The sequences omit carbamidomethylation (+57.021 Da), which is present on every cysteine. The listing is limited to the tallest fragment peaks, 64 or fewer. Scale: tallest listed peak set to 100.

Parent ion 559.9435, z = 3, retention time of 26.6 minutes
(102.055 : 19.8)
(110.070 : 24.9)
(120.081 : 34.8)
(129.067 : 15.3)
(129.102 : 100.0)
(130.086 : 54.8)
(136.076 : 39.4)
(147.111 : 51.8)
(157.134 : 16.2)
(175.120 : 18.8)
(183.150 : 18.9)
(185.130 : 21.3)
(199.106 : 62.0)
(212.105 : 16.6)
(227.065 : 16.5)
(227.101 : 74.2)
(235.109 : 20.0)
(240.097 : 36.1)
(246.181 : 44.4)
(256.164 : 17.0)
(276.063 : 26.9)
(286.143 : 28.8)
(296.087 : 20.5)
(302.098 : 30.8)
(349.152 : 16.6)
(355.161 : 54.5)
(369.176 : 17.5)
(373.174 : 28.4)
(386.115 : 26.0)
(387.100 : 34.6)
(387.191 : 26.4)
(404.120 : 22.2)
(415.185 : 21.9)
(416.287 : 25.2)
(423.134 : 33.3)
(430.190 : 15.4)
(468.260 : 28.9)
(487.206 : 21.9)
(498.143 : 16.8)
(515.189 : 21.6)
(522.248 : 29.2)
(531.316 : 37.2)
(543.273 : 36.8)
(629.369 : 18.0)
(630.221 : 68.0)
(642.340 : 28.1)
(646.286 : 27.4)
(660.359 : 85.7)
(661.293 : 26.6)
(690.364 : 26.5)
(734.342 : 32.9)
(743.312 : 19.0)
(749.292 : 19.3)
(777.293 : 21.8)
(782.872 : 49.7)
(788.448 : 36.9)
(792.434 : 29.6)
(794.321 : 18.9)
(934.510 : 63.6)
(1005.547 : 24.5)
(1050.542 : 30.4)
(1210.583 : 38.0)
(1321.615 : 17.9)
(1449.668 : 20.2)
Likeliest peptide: LPEQCDFKEDGLVK
Probability: 99%
Modified residues: only the fixed ones | Calculated mass: 1676.8080 Da | Mass error: +0.4 ppm | Intensity explained: 53% | Backbone bonds with an ion: 11 of 13 | Neutral mass: 1676.809 Da | Order taken from the database: E3-Q4, G11-L12
Annotated peaks:
y1-H2O	129.102
y6	660.359
int(PEQCD)	630.221
y1-NH3	130.086
int(PEQ)	355.161
y1	147.111
y13++	782.872
y2	246.181
y10	1210.583
y5	531.316
y7	788.448
imm. F	120.081
int(CDF)	423.134
y12++	734.342
int(EDG)	302.098
y9	1050.542
y13+++	522.248
y8++	468.260
int(KED)	373.174
y6-H2O	642.340
y4	416.287
int(EDGL)	415.185
int(PEQC)	515.189
y12-H2O	1449.668
imm. E	102.055
b6	743.312
a2	183.150
y11-NH3	1321.615
int(KEDG)	430.190

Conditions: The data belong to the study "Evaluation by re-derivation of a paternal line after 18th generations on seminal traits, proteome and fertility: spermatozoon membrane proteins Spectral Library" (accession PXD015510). Taxon: Oryctolagus cuniculus cuniculus. The study asks whether 18 generations of selection for daily growth in a paternal rabbit line changed seminal traits, seminal plasma and sperm proteome, and fertility, comparing two groups re-derived from vitrified embryos. This dataset is the spectral library for spermatozoon membrane proteins, built from a pool of all membrane samples. Conditions of this sample: strain: paternal line R; material: spermatozoa. For digestion, trypsin was used. Instrument | TripleTOF 5600.